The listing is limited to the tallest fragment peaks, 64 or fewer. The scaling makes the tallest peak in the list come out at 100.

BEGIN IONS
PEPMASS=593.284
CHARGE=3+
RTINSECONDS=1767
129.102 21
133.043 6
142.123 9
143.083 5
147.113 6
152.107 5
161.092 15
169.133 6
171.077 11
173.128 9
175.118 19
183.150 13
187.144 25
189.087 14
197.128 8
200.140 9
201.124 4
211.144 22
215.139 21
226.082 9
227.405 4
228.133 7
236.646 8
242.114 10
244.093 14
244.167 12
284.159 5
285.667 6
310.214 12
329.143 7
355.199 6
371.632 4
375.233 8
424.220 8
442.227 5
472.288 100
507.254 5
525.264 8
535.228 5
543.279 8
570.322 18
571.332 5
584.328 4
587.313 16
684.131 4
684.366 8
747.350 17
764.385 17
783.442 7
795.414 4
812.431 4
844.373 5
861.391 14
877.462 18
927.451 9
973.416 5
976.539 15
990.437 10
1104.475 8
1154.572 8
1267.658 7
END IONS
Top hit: TSASLTLNENC[Carbamidomethyl]DPTVR (0.99)
Intensity explained: 56%; Bond coverage: 9 of 15; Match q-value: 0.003; Species: Escherichia coli
Assignments:
175.118  y1+
375.233  y3+
472.288  y4+
236.646  y4++
587.313  y5+
747.350  y6+
861.391  y7+
990.437  y8+
1104.475  y9+
189.087  b2+
228.133  y4-NH3++
844.373  y7-NH3+
973.416  y8-NH3+
171.077  b2-H2O+
242.114  b3-H2O+
329.143  b4-H2O+
442.227  b5-H2O+
543.279  b6-H2O+
161.092  a2+
173.128  SL-CO internal
187.144  LT-CO internal
197.128  LT-H2O internal
201.124  SL internal
215.139  LT internal
226.082  NE-H2O internal
244.093  NE internal
133.043  C(cam) immonium

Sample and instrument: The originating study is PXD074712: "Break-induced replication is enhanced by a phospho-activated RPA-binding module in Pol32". The study covers Escherichia coli and Saccharomyces cerevisiae. Sample details: material: recombinant Trx-Pol32 RBM (aa 248-264) fusion protein expressed in E. coli; treatment: in vitro kinase reaction with TAP-tagged Cdc7. Cleavage enzyme: trypsin. Mass spectrometer Orbitrap Exploris 480, fragmentation HCD.